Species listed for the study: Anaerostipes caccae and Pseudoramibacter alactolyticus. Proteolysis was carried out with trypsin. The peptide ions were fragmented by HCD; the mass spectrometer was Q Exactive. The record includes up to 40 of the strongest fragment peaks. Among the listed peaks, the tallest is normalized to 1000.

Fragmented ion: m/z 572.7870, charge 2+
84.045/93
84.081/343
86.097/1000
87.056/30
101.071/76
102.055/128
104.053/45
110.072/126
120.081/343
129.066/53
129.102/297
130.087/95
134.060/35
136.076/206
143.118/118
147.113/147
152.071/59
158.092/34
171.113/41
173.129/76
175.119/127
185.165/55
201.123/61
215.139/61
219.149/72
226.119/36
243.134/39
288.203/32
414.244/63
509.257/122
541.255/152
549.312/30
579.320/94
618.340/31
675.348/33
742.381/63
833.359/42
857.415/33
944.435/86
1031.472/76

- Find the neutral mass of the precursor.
  The value is 1143.559 Da, the product of (m/z − 1.00728) and 2.

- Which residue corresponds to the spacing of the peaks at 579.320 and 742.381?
  The two peaks differ by 163.061; this matches tyrosine (Y), residue mass 163.063.

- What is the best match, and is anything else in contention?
  ISSDYFGVTR, 0.99

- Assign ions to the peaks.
  m/z 86.097: imm L/I
m/z 120.081: imm F
m/z 136.076: imm Y
m/z 158.092: y1-NH3
m/z 173.129: a2
m/z 175.119: y1
m/z 201.123: b2
m/z 414.244: y4-H2O
m/z 579.320: y5
m/z 742.381: y6
m/z 857.415: y7
m/z 944.435: y8
m/z 1031.472: y9

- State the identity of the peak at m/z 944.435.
  The ion y8 gives the peak at m/z 944.435; it corresponds to the last 8 residues (SDYFGVTR), charge 1+.